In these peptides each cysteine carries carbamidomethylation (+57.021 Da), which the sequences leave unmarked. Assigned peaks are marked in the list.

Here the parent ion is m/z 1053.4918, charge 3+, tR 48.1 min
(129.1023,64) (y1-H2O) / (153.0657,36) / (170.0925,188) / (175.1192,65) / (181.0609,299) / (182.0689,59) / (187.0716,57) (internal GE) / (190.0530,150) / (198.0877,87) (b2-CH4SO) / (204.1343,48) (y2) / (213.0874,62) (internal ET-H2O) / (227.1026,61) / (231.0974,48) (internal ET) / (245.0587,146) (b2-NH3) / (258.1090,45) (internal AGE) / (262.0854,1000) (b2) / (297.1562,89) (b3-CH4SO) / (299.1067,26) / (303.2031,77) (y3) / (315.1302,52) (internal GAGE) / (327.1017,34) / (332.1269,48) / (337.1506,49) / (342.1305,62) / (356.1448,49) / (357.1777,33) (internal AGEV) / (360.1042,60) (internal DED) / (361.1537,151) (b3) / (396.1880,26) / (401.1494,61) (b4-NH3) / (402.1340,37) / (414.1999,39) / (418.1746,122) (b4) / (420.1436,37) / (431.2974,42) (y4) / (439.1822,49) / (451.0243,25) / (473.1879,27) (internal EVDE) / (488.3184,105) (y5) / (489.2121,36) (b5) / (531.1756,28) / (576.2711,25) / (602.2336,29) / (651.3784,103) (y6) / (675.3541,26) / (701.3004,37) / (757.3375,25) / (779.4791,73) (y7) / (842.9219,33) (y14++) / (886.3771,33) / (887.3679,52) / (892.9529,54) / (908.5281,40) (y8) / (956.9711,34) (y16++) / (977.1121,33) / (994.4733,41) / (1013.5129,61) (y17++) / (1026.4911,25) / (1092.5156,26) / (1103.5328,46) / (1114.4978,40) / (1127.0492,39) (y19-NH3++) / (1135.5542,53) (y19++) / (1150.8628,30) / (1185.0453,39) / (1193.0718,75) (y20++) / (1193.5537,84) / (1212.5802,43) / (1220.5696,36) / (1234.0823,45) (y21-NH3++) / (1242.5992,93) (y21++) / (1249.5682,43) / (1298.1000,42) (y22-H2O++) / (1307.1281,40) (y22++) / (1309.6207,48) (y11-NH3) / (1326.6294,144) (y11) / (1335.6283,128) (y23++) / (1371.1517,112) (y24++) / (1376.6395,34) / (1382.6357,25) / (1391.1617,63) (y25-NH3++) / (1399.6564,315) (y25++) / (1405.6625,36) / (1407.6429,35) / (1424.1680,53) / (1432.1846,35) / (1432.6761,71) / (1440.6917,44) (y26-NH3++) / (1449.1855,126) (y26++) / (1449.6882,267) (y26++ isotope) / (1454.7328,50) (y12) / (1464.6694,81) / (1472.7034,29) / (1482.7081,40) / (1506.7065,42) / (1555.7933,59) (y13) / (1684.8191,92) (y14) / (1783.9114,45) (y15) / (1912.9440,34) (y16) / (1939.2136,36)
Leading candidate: NM[Oxidation]VGAGEVDEDLEVETKEECEKYGKVGK (prob. 99%)
Chemical formula: C131H212N34O52S2
Calculated monoisotopic mass: 3157.4431 Da
Precursor mass error: +3.3 ppm
Matched intensity: 64%
Cleavages seen: 22 of 27
Source protein: Splicing factor 45 (RBM17, Q96I25)
Location: 311-338
Protein's organism: Homo sapiens
Observed mass: 3157.454 Da

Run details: The sample originates from Homo sapiens. Sample details: clinical group: histologically normal; time: fetal; material: ovary; extract: basic reversed-phase peptide fractionation; method: basic reversed-phase fractionation, LTQ Orbitrap Elite; fraction: 24. For digestion, trypsin was used. Fragmentation type: HCD.